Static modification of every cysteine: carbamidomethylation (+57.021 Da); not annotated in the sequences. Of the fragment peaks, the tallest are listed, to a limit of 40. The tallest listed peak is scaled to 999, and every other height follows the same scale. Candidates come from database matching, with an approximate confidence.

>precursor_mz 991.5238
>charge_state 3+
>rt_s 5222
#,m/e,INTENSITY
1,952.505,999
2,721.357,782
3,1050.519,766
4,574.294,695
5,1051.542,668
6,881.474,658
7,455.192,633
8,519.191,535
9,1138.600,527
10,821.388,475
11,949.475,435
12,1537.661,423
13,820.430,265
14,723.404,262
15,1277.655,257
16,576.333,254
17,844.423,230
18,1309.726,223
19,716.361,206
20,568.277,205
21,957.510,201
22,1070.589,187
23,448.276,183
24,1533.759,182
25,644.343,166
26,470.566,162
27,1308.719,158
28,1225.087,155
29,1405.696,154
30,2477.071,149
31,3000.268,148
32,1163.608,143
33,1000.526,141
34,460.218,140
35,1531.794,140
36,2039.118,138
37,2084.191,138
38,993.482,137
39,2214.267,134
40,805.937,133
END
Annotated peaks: 460.22 int(PYAQ), 574.29 b5, 644.34 int(PYAQAL), 721.36 y6, 820.43 y7, 844.42 b8, 949.48 y8, 957.51 b9, 1050.52 y9, 1070.59 b10, 1163.61 y10, 1277.66 y11, 1405.70 y12, 1533.76 y13
Sequence: IAEPYAQALIGLAQQQNLTEVFGDNLR
Confidence: very likely, 90%
Molecular formula: C132H210N36O42; Precursor error: +3.1 ppm; Share of listed intensity explained: 37%; Stretches of unproven order: I1-Y5, A6-A8, G11-Q14, F22-R27

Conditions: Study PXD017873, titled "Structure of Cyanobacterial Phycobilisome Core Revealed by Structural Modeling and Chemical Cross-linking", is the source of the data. Source organism: Synechocystis sp. PCC 6803 substr. GT-S. Recorded for this sample: treatment: BS3 chemical cross-linking. Digestion enzyme: trypsin. Data acquired on Q Exactive HF.